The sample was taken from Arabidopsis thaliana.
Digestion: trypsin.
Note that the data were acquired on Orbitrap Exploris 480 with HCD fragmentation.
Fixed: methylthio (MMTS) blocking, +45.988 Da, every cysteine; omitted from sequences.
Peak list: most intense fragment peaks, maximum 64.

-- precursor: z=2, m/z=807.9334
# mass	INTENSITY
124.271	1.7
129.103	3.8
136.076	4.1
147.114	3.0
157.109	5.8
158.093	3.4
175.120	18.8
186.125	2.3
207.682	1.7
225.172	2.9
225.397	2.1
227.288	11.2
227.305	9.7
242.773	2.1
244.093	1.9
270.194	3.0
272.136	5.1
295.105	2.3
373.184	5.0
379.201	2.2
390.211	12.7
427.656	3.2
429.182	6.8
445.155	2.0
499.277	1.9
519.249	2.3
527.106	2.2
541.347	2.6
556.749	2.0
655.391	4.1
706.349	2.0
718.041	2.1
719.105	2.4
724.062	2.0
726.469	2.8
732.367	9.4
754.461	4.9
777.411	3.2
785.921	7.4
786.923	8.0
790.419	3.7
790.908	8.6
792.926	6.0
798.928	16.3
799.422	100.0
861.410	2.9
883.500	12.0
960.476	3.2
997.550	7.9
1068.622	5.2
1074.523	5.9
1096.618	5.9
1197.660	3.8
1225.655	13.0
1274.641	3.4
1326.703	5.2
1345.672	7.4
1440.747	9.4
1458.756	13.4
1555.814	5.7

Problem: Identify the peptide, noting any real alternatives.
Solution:
#1 RLASINVENVETNR, firm, 99%

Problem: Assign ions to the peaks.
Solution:
175.120	y1+
390.211	y3+
519.249	y4+
732.367	y6+
861.410	y7+
960.476	y8+
1074.523	y9+
1274.641	y11+
1345.672	y12+
1458.756	y13+
270.194	b2+
541.347	b5+
655.391	b6+
754.461	b7+
883.500	b8+
997.550	b9+
499.277	b9++
1096.618	b10+
1225.655	b11+
1326.703	b12+
1440.747	b13+
157.109	y1-H2O+
158.093	y1-NH3+
272.136	y2-NH3+
373.184	y3-NH3+
726.469	a7+
1068.622	a10+
1197.660	a11+
798.928	parent-H2O++
799.422	parent-NH3++
244.093	internal EN

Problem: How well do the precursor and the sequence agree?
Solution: m/z calculated: 807.9315. Resulting error: +2.3 ppm.

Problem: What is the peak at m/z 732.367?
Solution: m/z 732.367 is identified as y6+, representing the last 6 residues (NVETNR), charge 1+.

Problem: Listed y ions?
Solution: y1, y3, y4, y6, y7, y8, y9, y11, y12 and y13.

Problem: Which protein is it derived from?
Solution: Fructose-bisphosphate aldolase 8, cytosolic (FBA8, Q9LF98), residues 39 to 52 (shared; other genes: 2).